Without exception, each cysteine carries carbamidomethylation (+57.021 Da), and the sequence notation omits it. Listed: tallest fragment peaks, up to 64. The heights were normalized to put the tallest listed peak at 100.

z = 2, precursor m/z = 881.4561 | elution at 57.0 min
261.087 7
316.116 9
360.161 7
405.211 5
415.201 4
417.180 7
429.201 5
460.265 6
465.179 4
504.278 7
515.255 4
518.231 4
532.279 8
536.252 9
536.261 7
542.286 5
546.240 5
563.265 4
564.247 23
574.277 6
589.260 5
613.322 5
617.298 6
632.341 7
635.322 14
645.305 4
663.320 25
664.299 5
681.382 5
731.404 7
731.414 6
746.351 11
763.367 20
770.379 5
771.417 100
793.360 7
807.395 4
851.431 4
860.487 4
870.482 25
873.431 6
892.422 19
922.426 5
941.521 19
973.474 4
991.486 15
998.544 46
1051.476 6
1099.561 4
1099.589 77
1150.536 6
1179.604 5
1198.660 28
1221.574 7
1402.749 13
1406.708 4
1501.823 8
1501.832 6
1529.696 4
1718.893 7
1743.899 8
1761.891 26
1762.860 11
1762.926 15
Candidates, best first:
  MEVGFVTGAVPVDWVR 99%
Mods: none
Matched intensity: 67%
Bond coverage: 10 of 15
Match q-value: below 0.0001
Measured neutral mass: 1760.898 Da
Ions assigned:
y3	460.27
y6	771.42
y7	870.48
y8	941.52
y9	998.54
y10	1099.59
y11	1198.66
y13	1402.75
y14	1501.82
b2	261.09
b3	360.16
b4	417.18
b5	564.25
b6	663.32
b9	892.42
b10	991.49
b5-H2O	546.24
b6-H2O	645.31
b7-H2O	746.35
b10-H2O	973.47
a5	536.25
a6	635.32
prec	1761.89
int GFVT	405.21

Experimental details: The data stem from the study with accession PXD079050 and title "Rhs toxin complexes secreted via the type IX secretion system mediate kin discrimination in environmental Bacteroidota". The sample is from Chryseobacterium nematophagum. Sample conditions: material: culture supernatant (secreted proteins); time: overnight culture; extract: TCA precipitation. The peptides result from digestion with trypsin. Instrument used: timsTOF HT.